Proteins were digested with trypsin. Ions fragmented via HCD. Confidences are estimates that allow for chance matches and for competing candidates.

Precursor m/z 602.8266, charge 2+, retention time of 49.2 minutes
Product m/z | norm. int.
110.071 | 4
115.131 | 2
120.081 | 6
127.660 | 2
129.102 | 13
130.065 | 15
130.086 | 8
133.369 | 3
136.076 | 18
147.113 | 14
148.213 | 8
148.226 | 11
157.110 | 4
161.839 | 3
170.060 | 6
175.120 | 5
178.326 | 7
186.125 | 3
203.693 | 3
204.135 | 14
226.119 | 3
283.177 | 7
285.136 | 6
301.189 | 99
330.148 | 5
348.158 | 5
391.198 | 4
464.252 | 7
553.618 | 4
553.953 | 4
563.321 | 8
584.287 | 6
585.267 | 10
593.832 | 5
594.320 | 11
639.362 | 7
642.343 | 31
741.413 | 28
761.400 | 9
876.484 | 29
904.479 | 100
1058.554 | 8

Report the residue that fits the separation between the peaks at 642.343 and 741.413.
Difference 99.070, in line with valine (V) (residue mass 99.068).

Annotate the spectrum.
147.113 y1, 204.135 y2, 301.189 y3, 464.252 y4, 563.321 y5, 642.343 b5, 741.413 b6, 904.479 b7, 1058.554 b9, 129.102 y1-H2O, 130.086 y1-NH3, 186.125 y2-H2O, 283.177 y3-H2O, 876.484 a7, 593.832 precursor-H2O 2+, 594.320 precursor-NH3 2+, 136.076 imm(Y)

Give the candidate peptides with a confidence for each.
RWLADVYPGK
Reliability: 0.99

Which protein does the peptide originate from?
RHTO0S03e01024g1_1 (RHTO0S_03e01024g, A0A061AT92, Rhodotorula toruloides), residues 508 to 517; it is shared, with other genes numbering 2.

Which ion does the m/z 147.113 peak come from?
The peak at m/z 147.113 comes from y1, that is, the last residue (K), charge 1+.

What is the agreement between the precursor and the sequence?
The calculated m/z equals 602.8273; accordingly, the error equals -1.2 ppm.

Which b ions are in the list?
b5, b6, b7 and b9.